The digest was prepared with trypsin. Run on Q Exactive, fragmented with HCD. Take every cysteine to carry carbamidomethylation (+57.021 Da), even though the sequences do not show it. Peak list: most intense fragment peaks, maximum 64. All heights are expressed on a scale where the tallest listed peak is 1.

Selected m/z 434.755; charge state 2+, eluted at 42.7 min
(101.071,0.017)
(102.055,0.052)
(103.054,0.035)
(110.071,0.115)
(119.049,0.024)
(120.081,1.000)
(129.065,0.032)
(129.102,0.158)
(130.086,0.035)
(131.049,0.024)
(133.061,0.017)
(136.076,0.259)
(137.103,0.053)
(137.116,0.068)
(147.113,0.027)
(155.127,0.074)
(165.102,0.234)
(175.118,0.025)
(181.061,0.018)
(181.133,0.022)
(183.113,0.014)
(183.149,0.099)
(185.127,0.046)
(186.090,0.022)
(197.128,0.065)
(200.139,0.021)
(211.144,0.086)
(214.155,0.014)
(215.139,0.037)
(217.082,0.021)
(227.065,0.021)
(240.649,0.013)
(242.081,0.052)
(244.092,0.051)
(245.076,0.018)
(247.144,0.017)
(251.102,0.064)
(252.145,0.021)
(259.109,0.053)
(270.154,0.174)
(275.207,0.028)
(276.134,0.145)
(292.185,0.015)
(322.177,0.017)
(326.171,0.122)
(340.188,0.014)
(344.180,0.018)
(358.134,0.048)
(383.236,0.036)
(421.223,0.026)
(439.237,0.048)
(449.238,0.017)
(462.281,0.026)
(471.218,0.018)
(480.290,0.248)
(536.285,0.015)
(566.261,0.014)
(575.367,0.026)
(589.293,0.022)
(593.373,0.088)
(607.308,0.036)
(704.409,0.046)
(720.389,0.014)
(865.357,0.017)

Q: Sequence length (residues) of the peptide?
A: The peptide is 7 residues long.

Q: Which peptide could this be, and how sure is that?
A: FQLPLDK(+8)
Confidence: high

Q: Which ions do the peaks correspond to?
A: imm(Q) at 101.071, imm(F) at 120.081, y(1)-18 at 137.116, y(1) at 155.127, LP-28 internal at 183.149, LP internal at 211.144, y(4)^2 at 240.649, y(2)-18 at 252.145, b(2)-17 at 259.109, y(2) at 270.154, b(2) at 276.134, PLD internal at 326.171, y(3) at 383.236, y(4)-18 at 462.281, y(4) at 480.290, y(5)-18 at 575.367, y(5) at 593.373, y(6)-17 at 704.409

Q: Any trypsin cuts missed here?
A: The peptide contains none.